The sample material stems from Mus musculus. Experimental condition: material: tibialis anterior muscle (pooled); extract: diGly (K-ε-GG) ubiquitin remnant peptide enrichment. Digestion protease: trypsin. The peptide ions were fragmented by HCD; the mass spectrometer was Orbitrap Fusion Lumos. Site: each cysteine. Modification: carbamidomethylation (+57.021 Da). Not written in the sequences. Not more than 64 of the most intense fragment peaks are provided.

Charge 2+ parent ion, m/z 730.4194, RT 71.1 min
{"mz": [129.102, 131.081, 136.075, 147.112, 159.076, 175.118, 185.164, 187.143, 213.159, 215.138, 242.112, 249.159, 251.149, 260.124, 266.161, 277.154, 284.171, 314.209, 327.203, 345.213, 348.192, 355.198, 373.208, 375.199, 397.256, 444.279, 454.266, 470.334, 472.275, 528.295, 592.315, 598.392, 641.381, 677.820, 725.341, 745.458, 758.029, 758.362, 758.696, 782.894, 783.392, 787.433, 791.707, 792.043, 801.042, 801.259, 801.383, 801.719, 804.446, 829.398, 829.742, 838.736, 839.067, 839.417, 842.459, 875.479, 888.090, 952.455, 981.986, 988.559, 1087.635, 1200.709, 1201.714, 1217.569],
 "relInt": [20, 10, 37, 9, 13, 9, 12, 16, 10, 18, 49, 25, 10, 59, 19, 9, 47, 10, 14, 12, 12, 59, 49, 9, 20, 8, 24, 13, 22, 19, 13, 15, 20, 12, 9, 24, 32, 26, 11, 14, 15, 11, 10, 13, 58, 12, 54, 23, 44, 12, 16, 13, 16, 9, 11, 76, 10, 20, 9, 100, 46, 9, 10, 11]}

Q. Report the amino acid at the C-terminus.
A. Lysine, i.e. K.

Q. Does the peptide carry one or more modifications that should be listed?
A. None.

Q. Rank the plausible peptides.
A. SATLVLAYLMIHK
Est. probability: 0.99

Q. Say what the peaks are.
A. 147.112 [y1 +K], 284.171 [y2 +H], 397.256 [y3 +I], 528.295 [y4 +M], 641.381 [y5 +L], 804.446 [y6 +Y], 875.479 [y7 +A], 988.559 [y8 +L], 1087.635 [y9 +V], 1200.709 [y10 +L], 159.076 [b2 +SA], 260.124 [b3 +T], 373.208 [b4 +L], 472.275 [b5 +V], 129.102 [y1-H2O], 266.161 [y2-H2O], 242.112 [b3-H2O], 355.198 [b4-H2O], 454.266 [b5-H2O], 131.081 [a2], 345.213 [a4], 444.279 [a5], 185.164 [internal LV-CO], 187.143 [internal TL-CO], 213.159 [internal LV], 215.138 [internal TL], 249.159 [internal YL-CO], 251.149 [internal IH], 277.154 [internal YL], 314.209 [internal TLV], 348.192 [internal LAY], 136.075 [imm. Y], 1201.714 [y10 13C]

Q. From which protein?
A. Dual specificity phosphatase 29 (Dusp29, Q8BK84), residues 153 to 165.

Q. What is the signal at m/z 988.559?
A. The peak at m/z 988.559 belongs to y8, i.e. the last 8 residues (LAYLMIHK), charge 1+.

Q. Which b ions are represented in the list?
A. b2, b3, b4 and b5.

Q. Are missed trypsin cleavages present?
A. No.